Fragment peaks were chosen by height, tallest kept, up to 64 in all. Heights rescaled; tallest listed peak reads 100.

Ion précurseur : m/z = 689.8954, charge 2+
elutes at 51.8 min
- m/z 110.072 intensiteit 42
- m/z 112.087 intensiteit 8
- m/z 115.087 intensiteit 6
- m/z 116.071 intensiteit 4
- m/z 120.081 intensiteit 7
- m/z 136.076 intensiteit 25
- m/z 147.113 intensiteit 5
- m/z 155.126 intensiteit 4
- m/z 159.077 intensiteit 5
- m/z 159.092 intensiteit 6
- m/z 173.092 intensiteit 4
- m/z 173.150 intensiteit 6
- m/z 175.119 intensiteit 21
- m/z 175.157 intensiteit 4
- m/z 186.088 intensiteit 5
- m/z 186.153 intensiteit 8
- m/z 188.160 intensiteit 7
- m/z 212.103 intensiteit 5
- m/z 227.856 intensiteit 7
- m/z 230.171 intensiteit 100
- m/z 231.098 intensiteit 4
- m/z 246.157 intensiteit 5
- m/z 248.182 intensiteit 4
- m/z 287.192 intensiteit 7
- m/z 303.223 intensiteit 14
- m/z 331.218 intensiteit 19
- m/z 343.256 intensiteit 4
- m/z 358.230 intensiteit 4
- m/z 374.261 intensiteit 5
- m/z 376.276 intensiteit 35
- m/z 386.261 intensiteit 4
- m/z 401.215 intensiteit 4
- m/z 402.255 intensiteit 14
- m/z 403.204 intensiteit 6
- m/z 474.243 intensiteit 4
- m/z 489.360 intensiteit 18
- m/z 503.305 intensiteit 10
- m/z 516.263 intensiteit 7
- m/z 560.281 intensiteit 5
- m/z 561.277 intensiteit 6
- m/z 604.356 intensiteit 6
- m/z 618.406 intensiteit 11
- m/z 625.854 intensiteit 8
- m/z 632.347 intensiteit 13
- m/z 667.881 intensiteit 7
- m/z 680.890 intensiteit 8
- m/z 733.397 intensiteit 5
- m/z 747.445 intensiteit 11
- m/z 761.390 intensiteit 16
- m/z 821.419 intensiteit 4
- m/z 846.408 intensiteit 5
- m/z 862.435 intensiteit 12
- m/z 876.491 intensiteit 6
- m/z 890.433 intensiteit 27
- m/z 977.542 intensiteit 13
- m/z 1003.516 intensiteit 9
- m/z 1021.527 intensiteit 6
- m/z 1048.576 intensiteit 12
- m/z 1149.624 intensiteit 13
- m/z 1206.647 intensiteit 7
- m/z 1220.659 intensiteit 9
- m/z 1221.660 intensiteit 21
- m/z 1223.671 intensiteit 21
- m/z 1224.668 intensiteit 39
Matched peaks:
m/z 230.171: intact tag
m/z 303.223: a1
m/z 331.218: b1
m/z 374.261: a2
m/z 376.276: y1
m/z 402.255: b2
m/z 489.360: y2
m/z 503.305: b3
m/z 604.356: a4
m/z 618.406: y3
m/z 632.347: b4
m/z 680.890: precursor-18^2
m/z 733.397: a5
m/z 747.445: y4
m/z 761.390: b5
m/z 862.435: a6
m/z 876.491: y5
m/z 890.433: b6
m/z 977.542: y6
m/z 1003.516: b7
m/z 1048.576: y7
Plausible peptides:
1. (+229.16)-TATEEELK(+229.16) (99%)
PTMs: a TMT 6/10/11-plex tag on the N-terminus and a TMT 6/10/11-plex tag on K8
Matched intensity: 49%
Bond coverage: 7 of 7
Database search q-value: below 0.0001
Residues whose order the peaks leave open: none

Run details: Taxonomy: Drosophila melanogaster. Digestion: trypsin. The spectra were recorded with HCD fragmentation.